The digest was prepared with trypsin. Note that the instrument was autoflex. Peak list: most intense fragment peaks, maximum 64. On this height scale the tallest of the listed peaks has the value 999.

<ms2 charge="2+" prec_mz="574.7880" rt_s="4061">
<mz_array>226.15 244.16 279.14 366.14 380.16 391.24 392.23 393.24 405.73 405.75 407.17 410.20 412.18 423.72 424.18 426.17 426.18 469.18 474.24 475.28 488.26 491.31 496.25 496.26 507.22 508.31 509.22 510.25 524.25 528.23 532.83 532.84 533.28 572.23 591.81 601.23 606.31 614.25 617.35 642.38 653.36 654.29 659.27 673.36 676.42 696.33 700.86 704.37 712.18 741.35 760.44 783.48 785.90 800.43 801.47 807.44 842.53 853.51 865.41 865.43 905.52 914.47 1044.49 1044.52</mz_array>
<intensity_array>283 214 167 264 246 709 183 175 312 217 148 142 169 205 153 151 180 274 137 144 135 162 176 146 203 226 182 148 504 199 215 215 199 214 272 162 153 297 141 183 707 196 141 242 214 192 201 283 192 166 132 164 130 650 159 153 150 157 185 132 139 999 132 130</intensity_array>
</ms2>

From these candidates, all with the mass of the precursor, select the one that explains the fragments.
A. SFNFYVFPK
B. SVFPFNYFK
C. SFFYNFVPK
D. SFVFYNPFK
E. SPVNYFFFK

Selected: A, SFNFYVFPK. b and y ions matched in the spectrum: 6 for A, 0 for B, 3 for C, 2 for D and 1 for E.

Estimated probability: 0.99
Peak annotations: y2 at 244.16 | y3 at 391.24 | internal FYV at 410.20 | internal NFYV at 524.25 | y5 at 653.36 | b5 at 659.27 | y6 at 800.43 | y7 at 914.47 | y8-NH3 at 1044.52